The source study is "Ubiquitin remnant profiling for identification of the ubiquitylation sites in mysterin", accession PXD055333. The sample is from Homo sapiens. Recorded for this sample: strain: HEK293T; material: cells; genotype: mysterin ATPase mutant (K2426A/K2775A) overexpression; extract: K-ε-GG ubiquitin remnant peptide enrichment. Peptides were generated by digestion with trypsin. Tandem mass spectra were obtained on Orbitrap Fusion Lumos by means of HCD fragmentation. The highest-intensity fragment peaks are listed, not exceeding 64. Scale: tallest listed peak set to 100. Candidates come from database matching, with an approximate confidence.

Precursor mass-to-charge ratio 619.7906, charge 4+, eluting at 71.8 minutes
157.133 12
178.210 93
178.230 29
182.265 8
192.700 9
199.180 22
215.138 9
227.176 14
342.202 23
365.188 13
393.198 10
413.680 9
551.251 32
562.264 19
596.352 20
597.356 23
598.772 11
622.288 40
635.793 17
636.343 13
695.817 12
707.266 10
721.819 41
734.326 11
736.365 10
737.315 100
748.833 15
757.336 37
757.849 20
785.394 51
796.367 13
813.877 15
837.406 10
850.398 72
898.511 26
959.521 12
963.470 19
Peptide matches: {"HGK[+114.0429]ELGGESNFGDALLDAGESMK": "good, 90%"}
Chemical formula: C103H162N30O39S
Calculated monoisotopic mass: 2475.1336 Da
Mass error: -0.1 ppm
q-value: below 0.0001
Measured neutral mass: 2475.133 Da
Residues the ladder does not order: H1-G6, G7-N10, G12-D13, G19-E20, S21-K23
Explained peaks:
737.32  y7+
850.40  y8+
721.82  b13++
622.29  y6+
757.34  b14++
551.25  y5+
342.20  int. LLD
199.18  int. LL-CO
963.47  y9+
562.26  b10++
635.79  b11++
813.88  b15++
748.83  b14-NH3++
227.18  int. LL
365.19  y3+
736.37  b6+